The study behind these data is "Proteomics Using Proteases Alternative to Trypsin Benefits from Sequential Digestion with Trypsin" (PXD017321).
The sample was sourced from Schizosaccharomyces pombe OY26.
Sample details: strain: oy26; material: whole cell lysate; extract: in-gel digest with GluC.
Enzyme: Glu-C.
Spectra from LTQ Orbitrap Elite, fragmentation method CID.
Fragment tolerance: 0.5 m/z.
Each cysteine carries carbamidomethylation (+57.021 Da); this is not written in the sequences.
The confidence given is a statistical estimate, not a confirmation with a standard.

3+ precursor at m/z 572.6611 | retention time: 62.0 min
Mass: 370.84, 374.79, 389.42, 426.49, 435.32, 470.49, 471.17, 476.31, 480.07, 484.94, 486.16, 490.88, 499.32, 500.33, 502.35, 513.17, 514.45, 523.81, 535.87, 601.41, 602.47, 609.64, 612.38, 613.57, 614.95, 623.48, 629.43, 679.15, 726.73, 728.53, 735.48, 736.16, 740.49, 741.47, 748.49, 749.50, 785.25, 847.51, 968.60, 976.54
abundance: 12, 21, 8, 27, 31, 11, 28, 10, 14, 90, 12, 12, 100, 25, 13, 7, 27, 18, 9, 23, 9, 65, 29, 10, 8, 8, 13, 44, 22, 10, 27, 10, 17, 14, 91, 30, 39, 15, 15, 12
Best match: VQRDIKEVPYKIVE
Match confidence: 99%
Mass error: -0.2 ppm; Share of listed intensity explained: 72%; Bonds covered: 9 of 13; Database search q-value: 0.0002; Protein: Iron-sulfur cluster biogenesis chaperone, mitochondrial (ssc1, P22774); Protein positions: 130-143; Organism: Schizosaccharomyces pombe
Labelled peaks: 748.49 (y6), 374.79 (y6 2+), 847.51 (y7), 976.54 (y8), 609.64 (y10 2+), 499.32 (b4), 612.38 (b5), 740.49 (b6), 370.84 (b6 2+), 435.32 (b7 2+), 968.60 (b8), 484.94 (b8 2+), 614.95 (b10 2+), 679.15 (b11 2+), 735.48 (b12 2+), 785.25 (b13 2+), 426.49 (b7-H2O 2+), 500.33 (b4 isotope), 613.57 (b5 isotope), 749.50 (y6 isotope)